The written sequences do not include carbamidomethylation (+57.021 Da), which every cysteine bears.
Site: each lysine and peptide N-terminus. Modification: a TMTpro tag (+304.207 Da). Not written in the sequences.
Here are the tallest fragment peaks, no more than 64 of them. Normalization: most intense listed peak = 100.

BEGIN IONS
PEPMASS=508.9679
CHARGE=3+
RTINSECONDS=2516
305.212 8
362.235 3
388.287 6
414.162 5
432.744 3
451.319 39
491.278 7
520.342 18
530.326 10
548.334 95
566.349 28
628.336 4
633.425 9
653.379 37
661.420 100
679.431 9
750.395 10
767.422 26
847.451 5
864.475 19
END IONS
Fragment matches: y1+ at 451.319, y2+ at 566.349, y3+ at 653.379, y4+ at 767.422, y5+ at 864.475, y5++ at 432.744, b1+ at 362.235, b3+ at 548.334, b4+ at 661.420, y4-NH3+ at 750.395, y5-NH3+ at 847.451, b3-H2O+ at 530.326, a3+ at 520.342, a4+ at 633.425, PNSD internal at 414.162, tag ion at 305.212
Top candidate: GSVLPNSDK 99%
PTMs: only the fixed ones; Calculated monoisotopic mass: 1523.8805 Da; Source protein: Sterol carrier protein 2 (SCP2, P22307); Residues: 483-491; Organism: Homo sapiens; Precursor neutral mass: 1523.882 Da; Order not fixed by the main ion series: S2-V3

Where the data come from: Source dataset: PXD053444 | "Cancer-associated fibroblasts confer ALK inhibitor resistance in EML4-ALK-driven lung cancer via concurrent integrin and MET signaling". Origin (species): Homo sapiens. Urea lysis, reduction/alkylation, Lys-C digestion, TMTpro 16-plex labelling, pooling, high-pH reversed-phase fractionation into 24 concatenated fractions; nanoLC C18 120-min gradient, Q Exactive HF-X, top-20 DDA. The sample: run type: fraction series; extract: whole proteome (no phospho-enrichment); tmt channels: vehicle (DMSO) or ALK inhibitor (AL1), monoculture or coculture with fibroblasts, 4 replicates each; fraction: 16.